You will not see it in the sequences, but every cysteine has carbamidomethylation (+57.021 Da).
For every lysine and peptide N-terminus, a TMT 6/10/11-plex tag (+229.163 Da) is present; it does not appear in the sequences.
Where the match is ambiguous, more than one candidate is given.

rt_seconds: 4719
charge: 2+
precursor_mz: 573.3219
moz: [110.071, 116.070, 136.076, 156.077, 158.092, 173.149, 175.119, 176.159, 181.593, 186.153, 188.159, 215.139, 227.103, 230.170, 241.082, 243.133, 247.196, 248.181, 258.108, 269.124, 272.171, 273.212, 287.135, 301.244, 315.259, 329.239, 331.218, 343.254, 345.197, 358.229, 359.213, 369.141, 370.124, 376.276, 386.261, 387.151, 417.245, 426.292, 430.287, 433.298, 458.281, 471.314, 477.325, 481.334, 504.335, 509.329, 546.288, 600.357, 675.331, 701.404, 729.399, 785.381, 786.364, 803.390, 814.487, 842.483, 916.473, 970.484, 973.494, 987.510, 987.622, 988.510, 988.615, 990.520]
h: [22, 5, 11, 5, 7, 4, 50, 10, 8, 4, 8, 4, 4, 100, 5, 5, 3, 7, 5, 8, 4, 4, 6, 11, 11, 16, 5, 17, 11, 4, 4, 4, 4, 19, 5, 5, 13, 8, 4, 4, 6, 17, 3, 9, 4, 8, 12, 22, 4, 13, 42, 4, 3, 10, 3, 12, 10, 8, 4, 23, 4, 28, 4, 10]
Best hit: LQEELER (prob. 0.85); else IQEELER (prob. 0.15)
Mass alone cannot separate the I and L versions.
PTMs: only the fixed ones; Chemical formula: C46[13C]4H85N12[15N]O17; Error: +0.1 ppm; Explained intensity: 51%; Cleavages seen: 6 of 6; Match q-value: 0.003; Measured neutral mass: 1144.629 Da; Order not shown by the fragments: none
Matched peaks (best match): y1-NH3 (158.092); y1 (175.119); whole tag (230.170); y2-NH3 (287.135); a1 (315.259); b1 (343.254); int(QEE-H2O) (369.141); int(QEE) (387.151); y3 (417.245); b2 (471.314); y4 (546.288); b3 (600.357); y5 (675.331); a4 (701.404); b4 (729.399); y6-H2O (785.381); y6-NH3 (786.364); y6 (803.390); a5 (814.487); b5 (842.483)

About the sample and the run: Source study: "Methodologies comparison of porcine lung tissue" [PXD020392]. Organism: Sus scrofa domesticus. Recorded for this sample: material: lung tissue; tmt mix: control and hydrogen sulfide inhalation lung samples; fraction: fraction 4. Digested with trypsin. Spectra were recorded on Orbitrap Fusion Lumos using HCD fragmentation.